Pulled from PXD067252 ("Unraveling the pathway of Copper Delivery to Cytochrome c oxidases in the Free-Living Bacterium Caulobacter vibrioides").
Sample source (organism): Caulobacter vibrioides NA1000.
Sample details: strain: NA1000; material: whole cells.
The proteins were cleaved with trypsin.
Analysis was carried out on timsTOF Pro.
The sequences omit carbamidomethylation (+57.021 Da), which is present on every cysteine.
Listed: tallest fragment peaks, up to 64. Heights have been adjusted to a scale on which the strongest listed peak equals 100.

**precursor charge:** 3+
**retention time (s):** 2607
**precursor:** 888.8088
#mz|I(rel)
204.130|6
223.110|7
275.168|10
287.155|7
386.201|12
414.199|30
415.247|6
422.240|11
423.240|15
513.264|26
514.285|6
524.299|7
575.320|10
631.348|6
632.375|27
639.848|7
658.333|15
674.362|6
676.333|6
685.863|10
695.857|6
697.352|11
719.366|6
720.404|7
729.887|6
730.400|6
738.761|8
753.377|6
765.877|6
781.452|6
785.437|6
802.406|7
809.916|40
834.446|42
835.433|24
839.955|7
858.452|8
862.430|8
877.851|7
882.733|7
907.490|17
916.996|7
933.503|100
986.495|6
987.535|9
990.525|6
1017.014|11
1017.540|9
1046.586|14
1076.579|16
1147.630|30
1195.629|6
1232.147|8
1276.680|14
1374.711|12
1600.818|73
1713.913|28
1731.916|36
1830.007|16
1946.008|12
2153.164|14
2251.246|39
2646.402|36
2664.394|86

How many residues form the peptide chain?
The peptide is 25 residues long.

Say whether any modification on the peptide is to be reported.
The answer is no.

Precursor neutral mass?
2663.405 Da, the result of (m/z minus 1.00728) times 3.

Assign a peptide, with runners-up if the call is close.
VEGQVTTFKPTTVETLVDSPIFAGK (very strong, 99%)

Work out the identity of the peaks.
933.50	y9
2664.39	precursor
1600.82	b15-H2O
834.45	y8
809.92	b15^2+
2251.25	y21
1731.92	b16
1147.63	y11
414.20	b4
1713.91	b16-H2O
632.38	y6
513.26	b5
907.49	b17-NH3^2+
1076.58	y20^2+
1276.68	y12
1046.59	y10
1946.01	b18
386.20	a4
697.35	b7-H2O
422.24	y4
1017.01	b19^2+
685.86	b13-H2O^2+
275.17	y3
1017.54	y19-NH3^2+
862.43	b8
204.13	y2
729.89	y14-H2O^2+
1195.63	b22^2+
990.53	b9

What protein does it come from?
M61 glycyl aminopeptidase (CCNA_03146, A0A0H3CCH2), residues 207 to 231.